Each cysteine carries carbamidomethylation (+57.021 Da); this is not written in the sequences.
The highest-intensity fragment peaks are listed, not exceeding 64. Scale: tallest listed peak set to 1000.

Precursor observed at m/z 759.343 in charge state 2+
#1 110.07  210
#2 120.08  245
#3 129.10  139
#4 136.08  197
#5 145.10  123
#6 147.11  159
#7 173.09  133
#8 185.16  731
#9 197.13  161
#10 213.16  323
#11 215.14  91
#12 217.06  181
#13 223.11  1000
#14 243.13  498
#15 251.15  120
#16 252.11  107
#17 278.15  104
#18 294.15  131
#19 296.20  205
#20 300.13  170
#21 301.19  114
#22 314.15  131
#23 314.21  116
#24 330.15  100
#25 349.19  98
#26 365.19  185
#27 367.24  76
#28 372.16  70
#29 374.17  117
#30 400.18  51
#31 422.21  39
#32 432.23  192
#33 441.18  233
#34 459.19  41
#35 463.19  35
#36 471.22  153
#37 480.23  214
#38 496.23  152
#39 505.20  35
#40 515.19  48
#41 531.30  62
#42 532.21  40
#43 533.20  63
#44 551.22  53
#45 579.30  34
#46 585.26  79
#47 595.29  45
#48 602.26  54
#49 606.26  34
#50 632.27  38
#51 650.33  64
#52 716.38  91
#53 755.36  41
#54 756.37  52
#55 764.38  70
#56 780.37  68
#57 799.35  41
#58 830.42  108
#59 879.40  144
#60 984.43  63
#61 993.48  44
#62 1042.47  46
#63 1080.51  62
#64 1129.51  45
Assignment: [+42.0106]-SIMSYNGGAVM[+15.9949]AMK
Est. probability: 50%
Other possibilities: [+42.0106]-SIMSYNGGAVMAM[+15.9949]K, probability 35%; [+42.0106]-SIM[+15.9949]SYNGGAVMAMK, probability 10%
The site of the modification is ambiguous.
Protein: Proteasome subunit beta type-3 (Psmb3, Q9R1P1)
Protein positions: 2-15
Species: Mus musculus
Peak annotations under the best match: 129.10 (y1-H2O); 136.08 (immonium Y); 147.11 (y1); 215.14 (a2); 243.13 (b2); 278.15 (y2); 349.19 (y3); 374.17 (b3); 432.23 (y4-CH4SO); 496.23 (y4); 531.30 (y5-CH4SO); 595.29 (y5); 606.26 (b5-H2O); 780.37 (y8); 830.42 (y9-CH4SO); 993.48 (y10-CH4SO); 1080.51 (y11-CH4SO)

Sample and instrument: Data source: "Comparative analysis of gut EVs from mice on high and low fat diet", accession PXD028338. The sample was obtained from Mus musculus. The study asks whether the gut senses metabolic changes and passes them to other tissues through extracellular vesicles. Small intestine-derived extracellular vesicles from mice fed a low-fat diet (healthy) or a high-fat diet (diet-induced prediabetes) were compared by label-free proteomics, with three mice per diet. The sample: material: small intestine-derived extracellular vesicles; treatment: high-fat diet; extract: ultracentrifugation and sucrose cushion EV pellet. Enzyme used for proteolysis: trypsin. The experiment used Q Exactive HF as its mass spectrometer.